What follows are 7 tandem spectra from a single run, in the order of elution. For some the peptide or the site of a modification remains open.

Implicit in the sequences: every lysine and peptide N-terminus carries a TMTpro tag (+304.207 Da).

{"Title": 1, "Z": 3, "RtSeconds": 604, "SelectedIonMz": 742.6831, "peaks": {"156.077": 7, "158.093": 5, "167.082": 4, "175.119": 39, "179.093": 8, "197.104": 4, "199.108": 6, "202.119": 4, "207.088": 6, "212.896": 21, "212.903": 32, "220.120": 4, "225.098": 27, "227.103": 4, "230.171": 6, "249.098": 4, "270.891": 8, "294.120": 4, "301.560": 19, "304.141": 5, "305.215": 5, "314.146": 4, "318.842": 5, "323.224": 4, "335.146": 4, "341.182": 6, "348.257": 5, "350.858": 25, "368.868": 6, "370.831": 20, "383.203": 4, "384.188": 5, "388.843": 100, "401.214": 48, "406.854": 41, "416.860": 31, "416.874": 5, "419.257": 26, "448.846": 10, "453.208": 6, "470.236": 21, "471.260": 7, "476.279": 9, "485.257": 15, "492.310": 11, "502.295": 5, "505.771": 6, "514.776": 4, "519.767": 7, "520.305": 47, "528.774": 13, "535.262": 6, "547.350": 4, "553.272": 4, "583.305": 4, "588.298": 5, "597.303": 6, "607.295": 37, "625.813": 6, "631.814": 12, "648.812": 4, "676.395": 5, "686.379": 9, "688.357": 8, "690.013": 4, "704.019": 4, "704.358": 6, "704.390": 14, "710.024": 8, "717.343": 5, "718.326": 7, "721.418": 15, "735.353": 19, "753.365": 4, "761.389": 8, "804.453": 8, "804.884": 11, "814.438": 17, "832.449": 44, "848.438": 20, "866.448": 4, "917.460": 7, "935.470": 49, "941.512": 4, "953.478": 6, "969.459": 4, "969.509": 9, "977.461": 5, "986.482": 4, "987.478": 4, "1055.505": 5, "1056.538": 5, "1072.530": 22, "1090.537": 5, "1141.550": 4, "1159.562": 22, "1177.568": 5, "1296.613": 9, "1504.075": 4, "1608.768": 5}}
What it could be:
1) NTPSQHSHSIQHS[Phospho]PER 98%
Precursor error: -1.1 ppm
Annotation: 175.119 y1+, 401.214 y3+, 419.257 b1+, 520.305 b2+, 704.390 b4+, 832.449 b5+, 969.509 b6+, 485.257 b6++, 1056.538 b7+, 528.774 b7++, 597.303 b8++, 761.389 b11++, 158.093 y1-NH3+, 383.203 y3-H2O+, 384.188 y3-NH3+, 470.236 y4-H3PO4+, 607.295 y5-H3PO4+, 735.353 y6-H3PO4+, 848.438 y7-H3PO4+, 935.470 y8-H3PO4+, 1072.530 y9-H3PO4+, 1159.562 y10-H3PO4+, 1296.613 y11-H3PO4+, 648.812 y11-H3PO4++, 1608.768 y14-H3PO4+, 804.884 y14-H3PO4++, 502.295 b2-H2O+, 686.379 b4-H2O+, 814.438 b5-H2O+, 519.767 b7-H2O++, 588.298 b8-H2O++, 631.814 b9-H2O++, 688.357 b10-H2O++, 492.310 a2+, 676.395 a4+, 804.453 a5+, 941.512 a6+, 710.024 parent-H3PO4+++, 197.104 internal HS-CO, 199.108 internal TP, 207.088 internal HS-H2O, 225.098 internal HS, 227.103 internal PE, 305.215 cleaved tag

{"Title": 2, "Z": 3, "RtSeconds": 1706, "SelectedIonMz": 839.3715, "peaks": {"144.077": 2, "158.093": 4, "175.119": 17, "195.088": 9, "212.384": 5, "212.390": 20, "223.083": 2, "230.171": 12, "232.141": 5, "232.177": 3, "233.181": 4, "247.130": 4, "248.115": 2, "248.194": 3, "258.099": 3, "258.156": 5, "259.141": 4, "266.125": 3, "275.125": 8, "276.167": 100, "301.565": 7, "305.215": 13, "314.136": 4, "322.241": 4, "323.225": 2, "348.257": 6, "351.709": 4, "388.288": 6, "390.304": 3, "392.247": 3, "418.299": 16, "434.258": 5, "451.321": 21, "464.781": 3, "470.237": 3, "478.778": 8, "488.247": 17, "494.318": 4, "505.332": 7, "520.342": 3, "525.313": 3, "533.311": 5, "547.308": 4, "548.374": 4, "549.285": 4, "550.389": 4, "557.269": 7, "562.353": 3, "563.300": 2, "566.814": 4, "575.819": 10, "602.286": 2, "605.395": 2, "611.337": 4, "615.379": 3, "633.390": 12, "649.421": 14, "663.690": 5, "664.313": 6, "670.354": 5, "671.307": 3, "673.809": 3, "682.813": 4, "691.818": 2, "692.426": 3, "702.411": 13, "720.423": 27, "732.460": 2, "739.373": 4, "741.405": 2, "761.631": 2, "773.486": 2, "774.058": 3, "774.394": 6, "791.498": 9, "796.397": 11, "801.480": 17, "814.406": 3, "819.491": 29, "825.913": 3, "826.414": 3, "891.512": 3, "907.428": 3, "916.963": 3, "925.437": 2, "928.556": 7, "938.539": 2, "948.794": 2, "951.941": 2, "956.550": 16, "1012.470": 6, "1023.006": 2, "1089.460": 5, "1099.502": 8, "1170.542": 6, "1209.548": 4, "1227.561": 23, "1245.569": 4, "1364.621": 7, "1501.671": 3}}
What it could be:
1) LSQSVHHGASS[Phospho]EGSLS[Phospho]PDTR 45%
2) LSQSVHHGAS[Phospho]SEGSLS[Phospho]PDTR 35%
3) LSQSVHHGASSEGS[Phospho]LS[Phospho]PDTR 5%
The fragments leave the site open.
Annotation (top candidate): 175.119 y1+, 276.167 y2+, 488.247 y4+, 418.299 b1+, 505.332 b2+, 633.390 b3+, 720.423 b4+, 819.491 b5+, 956.550 b6+, 478.778 b6++, 547.308 b7++, 575.819 b8++, 611.337 b9++, 158.093 y1-NH3+, 258.156 y2-H2O+, 259.141 y2-NH3+, 470.237 y4-H2O+, 557.269 y5-H3PO4+, 670.354 y6-H3PO4+, 814.406 y8-H3PO4+, 615.379 b3-H2O+, 702.411 b4-H2O+, 801.480 b5-H2O+, 938.539 b6-H2O+, 566.814 b8-H2O++, 825.913 b14-H3PO4++, 390.304 a1+, 605.395 a3+, 692.426 a4+, 791.498 a5+, 928.556 a6+, 195.088 internal HG, 247.130 internal HH-CO, 266.125 internal HGA, 275.125 internal HH, 314.136 internal PDT, 305.215 cleaved tag, 826.414 b14-H3PO4++ M+1

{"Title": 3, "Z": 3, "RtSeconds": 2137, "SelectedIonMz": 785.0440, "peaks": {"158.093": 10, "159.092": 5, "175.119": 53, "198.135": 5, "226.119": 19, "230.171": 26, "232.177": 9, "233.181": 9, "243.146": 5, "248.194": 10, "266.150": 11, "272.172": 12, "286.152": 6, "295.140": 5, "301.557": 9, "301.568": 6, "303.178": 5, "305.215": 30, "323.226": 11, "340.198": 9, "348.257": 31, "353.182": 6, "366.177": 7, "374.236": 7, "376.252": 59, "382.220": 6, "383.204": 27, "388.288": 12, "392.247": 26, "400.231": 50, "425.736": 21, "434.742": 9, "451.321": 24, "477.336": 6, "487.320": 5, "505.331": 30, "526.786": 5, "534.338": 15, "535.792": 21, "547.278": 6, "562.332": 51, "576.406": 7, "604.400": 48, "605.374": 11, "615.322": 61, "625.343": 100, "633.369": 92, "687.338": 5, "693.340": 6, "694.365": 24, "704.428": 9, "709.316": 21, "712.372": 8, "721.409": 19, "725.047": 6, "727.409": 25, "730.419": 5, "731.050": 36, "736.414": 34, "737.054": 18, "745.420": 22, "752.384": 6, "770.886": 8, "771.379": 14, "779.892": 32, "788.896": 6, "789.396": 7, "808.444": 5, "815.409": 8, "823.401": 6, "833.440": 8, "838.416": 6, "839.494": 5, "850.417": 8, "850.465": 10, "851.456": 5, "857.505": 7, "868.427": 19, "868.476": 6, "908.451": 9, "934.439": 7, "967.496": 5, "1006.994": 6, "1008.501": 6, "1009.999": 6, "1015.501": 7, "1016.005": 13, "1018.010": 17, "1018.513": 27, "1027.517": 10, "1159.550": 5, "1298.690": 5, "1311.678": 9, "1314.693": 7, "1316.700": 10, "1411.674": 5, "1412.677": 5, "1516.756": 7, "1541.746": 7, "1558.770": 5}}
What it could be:
1) AWAPPAS[Phospho]SM[Oxidation]ADRSPQPQR 50%
2) AWAPPASS[Phospho]M[Oxidation]ADRSPQPQR 25%
3) AWAPPASSM[Oxidation]ADRS[Phospho]PQPQR 20%
The fragments leave the site open.
Annotation (top candidate): 175.119 y1+, 303.178 y2+, 400.231 y3+, 625.343 y5+, 712.372 y6+, 868.476 y7+, 434.742 y7++, 376.252 b1+, 562.332 b2+, 633.369 b3+, 730.419 b4+, 158.093 y1-NH3+, 286.152 y2-NH3+, 382.220 y3-H2O+, 383.204 y3-NH3+, 694.365 y6-H2O+, 850.465 y7-H2O+, 851.456 y7-NH3+, 425.736 y7-H2O++, 348.257 a1+, 534.338 a2+, 605.374 a3+, 752.384 parent-H3PO4+++, 266.150 internal APP, 159.092 immonium W, 305.215 cleaved tag

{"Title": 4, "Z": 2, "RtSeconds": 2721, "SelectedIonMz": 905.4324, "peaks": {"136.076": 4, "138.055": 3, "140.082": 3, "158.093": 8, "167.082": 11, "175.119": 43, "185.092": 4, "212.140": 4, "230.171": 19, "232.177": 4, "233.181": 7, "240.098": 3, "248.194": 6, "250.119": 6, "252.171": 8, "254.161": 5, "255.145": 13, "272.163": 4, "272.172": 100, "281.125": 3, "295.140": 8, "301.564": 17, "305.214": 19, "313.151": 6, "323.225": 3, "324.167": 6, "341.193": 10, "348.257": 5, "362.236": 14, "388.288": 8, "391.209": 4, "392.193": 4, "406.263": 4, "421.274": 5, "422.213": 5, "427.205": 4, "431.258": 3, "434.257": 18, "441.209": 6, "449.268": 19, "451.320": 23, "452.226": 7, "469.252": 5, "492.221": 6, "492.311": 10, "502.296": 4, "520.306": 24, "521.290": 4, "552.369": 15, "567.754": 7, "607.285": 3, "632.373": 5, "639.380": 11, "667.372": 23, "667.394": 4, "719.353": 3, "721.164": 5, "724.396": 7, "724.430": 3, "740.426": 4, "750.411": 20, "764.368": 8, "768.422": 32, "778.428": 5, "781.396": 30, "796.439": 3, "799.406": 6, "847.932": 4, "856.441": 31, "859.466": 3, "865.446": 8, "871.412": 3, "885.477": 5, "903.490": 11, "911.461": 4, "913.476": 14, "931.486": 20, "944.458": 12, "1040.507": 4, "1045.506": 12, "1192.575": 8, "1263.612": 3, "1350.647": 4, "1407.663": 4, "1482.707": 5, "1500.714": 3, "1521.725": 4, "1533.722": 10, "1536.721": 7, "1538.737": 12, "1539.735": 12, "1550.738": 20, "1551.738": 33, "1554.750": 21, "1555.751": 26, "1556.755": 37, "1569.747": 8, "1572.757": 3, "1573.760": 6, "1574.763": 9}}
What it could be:
1) GSAFTYPSQQS[Phospho]PR 99%
Precursor error: +4.6 ppm
Annotation: 175.119 y1+, 272.172 y2+, 362.236 b1+, 449.268 b2+, 520.306 b3+, 667.372 b4+, 768.422 b5+, 931.486 b6+, 158.093 y1-NH3+, 254.161 y2-H2O+, 255.145 y2-NH3+, 341.193 y3-H3PO4+, 469.252 y4-H3PO4+, 781.396 y7-H3PO4+, 944.458 y8-H3PO4+, 1045.506 y9-H3PO4+, 1192.575 y10-H3PO4+, 1263.612 y11-H3PO4+, 1350.647 y12-H3PO4+, 431.258 b2-H2O+, 502.296 b3-H2O+, 750.411 b5-H2O+, 913.476 b6-H2O+, 421.274 a2+, 492.311 a3+, 639.380 a4+, 740.426 a5+, 903.490 a6+, 856.441 parent-H3PO4++, 167.082 internal PS-H2O, 185.092 internal PS, 295.140 internal PSQ-H2O, 313.151 internal PSQ, 441.209 internal PSQQ, 136.076 immonium Y, 305.214 cleaved tag

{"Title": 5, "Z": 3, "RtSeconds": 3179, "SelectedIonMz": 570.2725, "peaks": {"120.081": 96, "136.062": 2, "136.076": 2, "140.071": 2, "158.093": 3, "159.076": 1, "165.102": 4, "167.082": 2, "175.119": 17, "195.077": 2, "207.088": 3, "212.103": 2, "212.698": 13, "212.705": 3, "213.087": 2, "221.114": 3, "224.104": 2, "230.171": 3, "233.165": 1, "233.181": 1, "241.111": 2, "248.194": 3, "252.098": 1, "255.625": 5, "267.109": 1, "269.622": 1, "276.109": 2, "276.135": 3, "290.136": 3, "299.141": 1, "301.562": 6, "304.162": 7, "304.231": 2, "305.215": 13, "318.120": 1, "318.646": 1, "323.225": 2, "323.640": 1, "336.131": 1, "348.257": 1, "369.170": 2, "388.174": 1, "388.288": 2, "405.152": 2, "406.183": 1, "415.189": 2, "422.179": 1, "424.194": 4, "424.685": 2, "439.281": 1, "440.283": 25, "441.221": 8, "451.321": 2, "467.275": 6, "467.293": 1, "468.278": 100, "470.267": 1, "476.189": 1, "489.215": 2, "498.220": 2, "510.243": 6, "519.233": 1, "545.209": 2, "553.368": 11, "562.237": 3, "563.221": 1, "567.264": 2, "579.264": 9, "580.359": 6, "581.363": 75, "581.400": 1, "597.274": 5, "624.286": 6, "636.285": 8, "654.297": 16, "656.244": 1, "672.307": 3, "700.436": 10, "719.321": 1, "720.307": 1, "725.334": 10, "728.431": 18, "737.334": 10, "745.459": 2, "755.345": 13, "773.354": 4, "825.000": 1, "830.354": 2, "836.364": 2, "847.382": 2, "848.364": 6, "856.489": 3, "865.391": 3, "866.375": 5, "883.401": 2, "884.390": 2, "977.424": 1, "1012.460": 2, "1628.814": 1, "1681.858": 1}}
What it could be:
1) YLFQTGSS[Phospho]HER 95%
Precursor error: +0.8 ppm
Annotation: 175.119 y1+, 304.162 y2+, 441.221 y3+, 221.114 y3++, 468.278 b1+, 581.363 b2+, 728.431 b3+, 856.489 b4+, 158.093 y1-NH3+, 424.194 y3-NH3+, 510.243 y4-H3PO4+, 255.625 y4-H3PO4++, 597.274 y5-H3PO4+, 299.141 y5-H3PO4++, 654.297 y6-H3PO4+, 755.345 y7-H3PO4+, 883.401 y8-H3PO4+, 440.283 a1+, 553.368 a2+, 700.436 a3+, 159.076 internal TG, 267.109 internal HE, 276.135 internal FQ, 120.081 immonium F, 136.076 immonium Y, 305.215 cleaved tag

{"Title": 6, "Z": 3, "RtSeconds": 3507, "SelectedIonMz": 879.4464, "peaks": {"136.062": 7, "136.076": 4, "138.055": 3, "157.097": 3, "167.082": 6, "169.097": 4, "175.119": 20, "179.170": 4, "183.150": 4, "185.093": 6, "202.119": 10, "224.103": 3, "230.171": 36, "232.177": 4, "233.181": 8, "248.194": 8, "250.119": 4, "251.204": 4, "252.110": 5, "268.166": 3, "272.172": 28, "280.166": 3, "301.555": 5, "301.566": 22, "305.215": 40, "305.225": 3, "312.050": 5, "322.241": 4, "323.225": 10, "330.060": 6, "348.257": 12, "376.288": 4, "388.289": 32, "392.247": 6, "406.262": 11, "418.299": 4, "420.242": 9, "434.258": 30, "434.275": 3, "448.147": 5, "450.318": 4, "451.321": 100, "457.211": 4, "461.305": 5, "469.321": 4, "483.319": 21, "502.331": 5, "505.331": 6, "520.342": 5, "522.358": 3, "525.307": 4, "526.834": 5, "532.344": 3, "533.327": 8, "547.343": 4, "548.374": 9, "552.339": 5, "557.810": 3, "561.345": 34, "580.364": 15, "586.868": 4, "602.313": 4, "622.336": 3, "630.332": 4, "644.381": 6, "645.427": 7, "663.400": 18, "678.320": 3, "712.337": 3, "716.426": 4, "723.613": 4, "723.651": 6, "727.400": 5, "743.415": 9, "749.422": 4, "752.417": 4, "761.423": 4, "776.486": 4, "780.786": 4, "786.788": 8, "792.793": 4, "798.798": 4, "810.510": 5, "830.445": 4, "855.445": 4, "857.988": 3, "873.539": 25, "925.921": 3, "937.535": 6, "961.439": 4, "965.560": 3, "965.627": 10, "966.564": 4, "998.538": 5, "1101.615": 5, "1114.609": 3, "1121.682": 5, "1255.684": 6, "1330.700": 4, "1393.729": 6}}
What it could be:
1) EVKSS[Phospho]PSES[Phospho]PLM[Oxidation]EK 80%
2) EVKSS[Phospho]PS[Phospho]ESPLM[Oxidation]EK 15%
The fragments leave the site open.
Annotation (top candidate): 451.321 y1+, 580.364 y2+, 727.400 y3+, 937.535 y5+, 434.258 b1+, 533.327 b2+, 965.627 b3+, 483.319 b3++, 526.834 b4++, 663.400 y3-CH4SO+, 776.486 y4-CH4SO+, 873.539 y5-CH4SO+, 1121.682 b5-H3PO4+, 561.345 b5-H3PO4++, 406.262 a1+, 505.331 a2+, 305.215 cleaved tag

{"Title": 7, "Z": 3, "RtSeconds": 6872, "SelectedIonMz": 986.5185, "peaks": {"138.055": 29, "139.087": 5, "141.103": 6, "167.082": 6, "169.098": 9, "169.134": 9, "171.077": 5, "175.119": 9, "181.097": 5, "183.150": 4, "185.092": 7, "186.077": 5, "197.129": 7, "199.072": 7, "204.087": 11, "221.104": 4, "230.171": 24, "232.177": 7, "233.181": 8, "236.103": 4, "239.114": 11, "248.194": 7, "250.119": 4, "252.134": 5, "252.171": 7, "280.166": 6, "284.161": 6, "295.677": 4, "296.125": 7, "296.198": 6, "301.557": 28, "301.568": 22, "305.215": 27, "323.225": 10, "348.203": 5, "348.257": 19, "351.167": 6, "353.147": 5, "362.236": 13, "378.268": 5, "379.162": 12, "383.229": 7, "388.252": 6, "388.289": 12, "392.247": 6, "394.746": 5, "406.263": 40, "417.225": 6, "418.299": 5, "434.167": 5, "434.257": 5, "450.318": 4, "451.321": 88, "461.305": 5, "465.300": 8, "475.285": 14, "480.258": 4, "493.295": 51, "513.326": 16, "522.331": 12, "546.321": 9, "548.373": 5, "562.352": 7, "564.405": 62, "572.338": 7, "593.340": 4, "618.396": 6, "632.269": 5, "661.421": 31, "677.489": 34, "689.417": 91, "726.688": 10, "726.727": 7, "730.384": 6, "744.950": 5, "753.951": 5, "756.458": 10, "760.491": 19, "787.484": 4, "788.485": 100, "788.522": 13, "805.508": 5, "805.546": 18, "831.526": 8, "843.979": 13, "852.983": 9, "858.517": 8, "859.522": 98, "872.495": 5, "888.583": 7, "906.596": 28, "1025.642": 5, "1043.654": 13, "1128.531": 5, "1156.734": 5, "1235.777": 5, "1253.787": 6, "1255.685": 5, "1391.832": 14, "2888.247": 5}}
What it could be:
1) TSPVVAPTS[Phospho]EPSS[Phospho]PLHTQLLK 50%
2) TSPVVAPT[Phospho]SEPSS[Phospho]PLHTQLLK 20%
3) TSPVVAPTS[Phospho]EPS[Phospho]SPLHTQLLK 15%
4) TSPVVAPT[Phospho]SEPS[Phospho]SPLHTQLLK 10%
The fragments leave the site open.
Annotation (top candidate): 451.321 y1+, 564.405 y2+, 677.489 y3+, 805.546 y4+, 906.596 y5+, 1043.654 y6+, 522.331 y6++, 1156.734 y7+, 1253.787 y8+, 406.263 b1+, 493.295 b2+, 689.417 b4+, 788.485 b5+, 859.522 b6+, 788.522 y4-NH3+, 888.583 y5-H2O+, 1025.642 y6-H2O+, 513.326 y6-H2O++, 1235.777 y8-H2O+, 618.396 y8-H2O++, 753.951 y11-H3PO4++, 475.285 b2-H2O+, 572.338 b3-H2O+, 1255.685 b10-H3PO4+, 378.268 a1+, 465.300 a2+, 562.352 a3+, 661.421 a4+, 760.491 a5+, 831.526 a6+, 141.103 internal AP-CO, 167.082 internal SP-H2O, 169.098 internal AP, 169.134 internal PV-CO, 185.092 internal SP, 197.129 internal PV, 221.104 internal HT-H2O, 239.114 internal HT, 284.161 internal SPV, 296.198 internal PVV, 348.203 internal PLH, 383.229 internal SPVV, 480.258 internal LHTQ, 305.215 cleaved tag

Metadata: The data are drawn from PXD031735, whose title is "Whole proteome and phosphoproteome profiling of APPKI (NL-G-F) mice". Species of origin: Mus musculus. Conditions of this sample: material: brain. The peptides come from proteins digested with trypsin. Precursors were fragmented using HCD; instrument: Q Exactive HF.